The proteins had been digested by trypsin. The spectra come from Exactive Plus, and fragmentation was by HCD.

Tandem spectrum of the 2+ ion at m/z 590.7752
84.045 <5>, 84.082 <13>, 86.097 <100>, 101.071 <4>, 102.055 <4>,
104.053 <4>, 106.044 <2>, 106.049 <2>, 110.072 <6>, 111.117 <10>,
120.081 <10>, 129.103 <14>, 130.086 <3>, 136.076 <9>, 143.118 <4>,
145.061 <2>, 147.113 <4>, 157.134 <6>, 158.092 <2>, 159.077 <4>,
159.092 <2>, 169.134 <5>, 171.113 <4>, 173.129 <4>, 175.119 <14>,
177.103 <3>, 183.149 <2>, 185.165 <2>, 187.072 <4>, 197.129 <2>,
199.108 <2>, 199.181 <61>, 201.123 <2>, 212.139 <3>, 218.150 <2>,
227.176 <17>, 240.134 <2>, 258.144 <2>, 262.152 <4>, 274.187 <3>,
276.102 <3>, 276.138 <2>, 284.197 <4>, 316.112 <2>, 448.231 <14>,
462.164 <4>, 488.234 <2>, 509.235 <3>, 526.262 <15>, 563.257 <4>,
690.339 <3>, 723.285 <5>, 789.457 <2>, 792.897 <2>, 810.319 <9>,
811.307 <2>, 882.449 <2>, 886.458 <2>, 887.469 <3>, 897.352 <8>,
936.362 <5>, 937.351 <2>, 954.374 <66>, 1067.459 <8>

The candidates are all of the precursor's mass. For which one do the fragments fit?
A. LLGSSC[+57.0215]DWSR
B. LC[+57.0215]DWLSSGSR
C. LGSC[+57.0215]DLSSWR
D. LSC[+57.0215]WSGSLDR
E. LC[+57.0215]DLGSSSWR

A
Matched fragment ions of the b and y series: 11 for A, 3 for B, 5 for C, 3 for D and 3 for E.

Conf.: very strong
Matched peaks: imm L/I = 86.097 | internal-LG-CO = 143.118 | internal-GS = 145.061 | y1-NH3 = 158.092 | imm W = 159.092 | internal-LG = 171.113 | y1 = 175.119 | a2 = 199.181 | b2 = 227.176 | internal-LGS-H2O = 240.134 | internal-LGS = 258.144 | y2 = 262.152 | b3 = 284.197 | y3 = 448.231 | y4 = 563.257 | y5 = 723.285 | y6 = 810.319 | y7 = 897.352 | y8-H2O = 936.362 | y8-NH3 = 937.351 | y8 = 954.374 | y9 = 1067.459